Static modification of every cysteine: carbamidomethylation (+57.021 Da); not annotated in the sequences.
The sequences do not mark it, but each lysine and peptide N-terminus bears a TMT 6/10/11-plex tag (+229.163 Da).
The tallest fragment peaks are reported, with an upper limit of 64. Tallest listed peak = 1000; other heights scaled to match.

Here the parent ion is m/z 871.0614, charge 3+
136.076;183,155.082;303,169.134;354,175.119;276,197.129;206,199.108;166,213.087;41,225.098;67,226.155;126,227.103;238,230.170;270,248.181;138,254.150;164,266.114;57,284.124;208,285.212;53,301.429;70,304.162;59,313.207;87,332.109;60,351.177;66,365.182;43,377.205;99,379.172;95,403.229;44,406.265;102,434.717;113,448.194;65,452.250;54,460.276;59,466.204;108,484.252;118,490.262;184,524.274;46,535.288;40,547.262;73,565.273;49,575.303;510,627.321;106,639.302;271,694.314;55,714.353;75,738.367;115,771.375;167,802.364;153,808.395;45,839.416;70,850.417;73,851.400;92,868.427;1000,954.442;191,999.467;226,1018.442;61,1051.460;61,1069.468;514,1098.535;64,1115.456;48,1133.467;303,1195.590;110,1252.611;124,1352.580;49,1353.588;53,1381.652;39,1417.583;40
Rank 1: M[+15.9949]FDYTDDPEGPVMPGSHSVER
Confidence in the match: very high, 99%
Modified residues: oxidation on M1 | Molecular formula: C109[13C]4H168N27[15N]O39S2 | Theoretical neutral mass: 2610.1569 Da | Precursor error: +2.1 ppm | Intensity explained: 86% | Bonds covered: 19 of 20 | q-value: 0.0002 | Source protein: Nuclear cap-binding protein subunit 1 (Ncbp1, Q3UYV9) | Species: Mus musculus | Precursor neutral mass: 2610.162 Da | Order taken from the database: T5-D6
Identified fragments: 136.076 [Y immonium], 155.082 [internal-GP], 169.134 [internal-PV-CO], 175.119 [y1], 197.129 [internal-PV], 199.108 [internal-PE-CO], 213.087 [internal-DP], 225.098 [internal-SH], 227.103 [internal-PE], 230.170 [whole tag], 254.150 [internal-GPV], 266.114 [internal-PEG-H2O], 284.124 [internal-PEG], 304.162 [y2], 332.109 [internal-TDD], 377.205 [b1], 379.172 [internal-PGSH], 403.229 [y3], 434.717 [y8^2+], 460.276 [b2-CH4SO], 466.204 [internal-PGSHS], 490.262 [y4], 524.274 [b2], 565.273 [internal-PGSHSV], 575.303 [b3-CH4SO], 627.321 [y5], 639.302 [b3], 714.353 [y6], 738.367 [b4-CH4SO], 771.375 [y7], 802.364 [b4], 839.416 [b5-CH4SO], 850.417 [y8-H2O], 851.400 [y8-NH3], 868.427 [y8], 954.442 [b6-CH4SO], 999.467 [y9], 1018.442 [b6], 1069.468 [b7-CH4SO], 1098.535 [y10], 1115.456 [b7-H2O], 1133.467 [b7], 1195.590 [y11], 1252.611 [y12], 1352.580 [b10-CH4SO], 1353.588 [b10-CH4SO M+1], 1381.652 [y13]

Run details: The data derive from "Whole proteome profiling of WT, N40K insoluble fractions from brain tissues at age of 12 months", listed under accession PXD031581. The material is from Mus musculus. The sample: run type: fraction series; material: hippocampus; time: 12 months of age; extract: RIPA-insoluble fraction (8 M urea, 2% SDS); tmt mix: wild type and N40K transgenic; fraction: 33. Protease for the digest: trypsin. The peptide ions were fragmented by HCD; the mass spectrometer was Q Exactive HF.